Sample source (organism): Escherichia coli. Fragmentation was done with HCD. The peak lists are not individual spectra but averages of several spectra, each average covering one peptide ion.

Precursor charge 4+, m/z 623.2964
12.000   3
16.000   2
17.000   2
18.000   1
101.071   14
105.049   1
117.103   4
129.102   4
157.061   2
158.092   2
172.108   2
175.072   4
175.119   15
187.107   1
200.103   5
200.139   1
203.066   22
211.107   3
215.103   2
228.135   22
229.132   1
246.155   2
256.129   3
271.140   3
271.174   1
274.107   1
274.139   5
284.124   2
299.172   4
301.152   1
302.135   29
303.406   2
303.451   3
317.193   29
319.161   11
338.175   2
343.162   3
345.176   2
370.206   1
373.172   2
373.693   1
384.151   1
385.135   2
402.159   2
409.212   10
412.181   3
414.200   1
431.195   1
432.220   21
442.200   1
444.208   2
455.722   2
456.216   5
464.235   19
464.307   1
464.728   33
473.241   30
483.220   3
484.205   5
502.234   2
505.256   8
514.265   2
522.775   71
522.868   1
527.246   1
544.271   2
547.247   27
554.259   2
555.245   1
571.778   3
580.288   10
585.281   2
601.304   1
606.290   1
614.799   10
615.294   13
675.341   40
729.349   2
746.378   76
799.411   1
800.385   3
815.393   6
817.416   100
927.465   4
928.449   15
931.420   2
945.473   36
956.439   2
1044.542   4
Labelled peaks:
y1 175.119
y2 246.155
y3 317.193
y4 432.220
y5 547.247
y6 675.341
y6^2 338.175
y7 746.378
y7^2 373.693
y8 817.416
y8^2 409.212
y9 945.473
y9^2 473.241
y10 1044.542
y10^2 522.775
y11^2 580.288
b4 444.208
y1-NH3 158.092
y2-NH3 229.132
y7-NH3 729.349
y8-H2O 799.411
y8-NH3 800.385
y9-H2O 927.465
y9-NH3 928.449
y9-H2O^2 464.235
y9-NH3^2 464.728
y10-NH3^2 514.265
y11-NH3^2 571.778
y12-H2O^2 614.799
y12-NH3^2 615.294
internal-QA-CO 172.108
internal-SD-CO 175.072
internal-DV-CO 187.107
internal-QA 200.103
internal-AK 200.139
internal-SD 203.066
internal-DV 215.103
internal-VQ 228.135
internal-QAA 271.140
internal-AAK 271.174
internal-SDV-H2O 284.124
internal-VQA 299.172
internal-SDV 302.135
internal-DVQ 343.162
internal-VQAA 370.206
internal-DVQA 414.200
Q immonium 101.071
Rank 1: DQLSNDVNAMRSDVQAAKDDAAR
Match probability: 0.99
Chemical formula: C98H164N34O40S | Calculated monoisotopic mass: 2489.1565 Da | Bonds covered: 12 of 22 | Protein match: Major outer membrane lipoprotein Lpp (lpp, P69776) | Protein positions: 42-64 | Stretches of unproven order: D1-S4, N5-S12